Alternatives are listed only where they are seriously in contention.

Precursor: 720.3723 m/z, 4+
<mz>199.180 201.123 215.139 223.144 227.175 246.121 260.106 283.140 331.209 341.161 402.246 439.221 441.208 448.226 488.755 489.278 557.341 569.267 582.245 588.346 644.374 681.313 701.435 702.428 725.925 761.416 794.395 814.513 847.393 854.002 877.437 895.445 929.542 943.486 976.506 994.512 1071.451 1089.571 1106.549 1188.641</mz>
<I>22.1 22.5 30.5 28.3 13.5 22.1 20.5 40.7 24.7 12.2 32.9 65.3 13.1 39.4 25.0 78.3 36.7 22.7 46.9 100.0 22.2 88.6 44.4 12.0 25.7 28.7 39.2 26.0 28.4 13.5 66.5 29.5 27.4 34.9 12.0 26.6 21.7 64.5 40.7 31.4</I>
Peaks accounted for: 199.180 internal LL-CO, 201.123 internal TV, 215.139 internal IT, 227.175 internal LL, 260.106 internal VC(cam), 283.140 internal PAN, 331.209 y3, 341.161 b6^2, 402.246 y4, 439.221 b8-H2O^2, 441.208 internal PANSA, 448.226 b8^2, 488.755 b9-H2O^2, 489.278 y5, 569.267 internal PANSAQ, 582.245 b5, 588.346 y6, 681.313 b6, 701.435 y7, 794.395 b7, 814.513 y8, 877.437 b8-H2O, 895.445 b8, 929.542 y9, 976.506 b9-H2O, 994.512 b9, 1089.571 y10, 1188.641 y11
Best candidate: HVQC(cam)GVITVPANSAQQVC(cam)DLLVSAGVR - 99%
Chemical formula: C121H204N38O39S2; Mass error: +0.4 ppm; Source protein: Redox-sensing transcriptional repressor Rex (rex, B5Y7X4); Position in protein: 140-166; Organism: Coprothermobacter proteolyticus; Neutral mass: 2877.460 Da; Stretches of unproven order: H1-G5, P10-Q16, G25-R27

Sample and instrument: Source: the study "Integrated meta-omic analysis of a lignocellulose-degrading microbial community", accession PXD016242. Sample details: organism: SEM1b microbial consortium (Ruminiclostridium thermocellum, Coprothermobacter proteolyticus, Methanothermobacter thermautotrophicus and others); material: cells from culture; medium: spruce cellulose medium; time: 13 h. Digestion enzyme: trypsin. How were the spectra acquired? On Q Exactive, using HCD.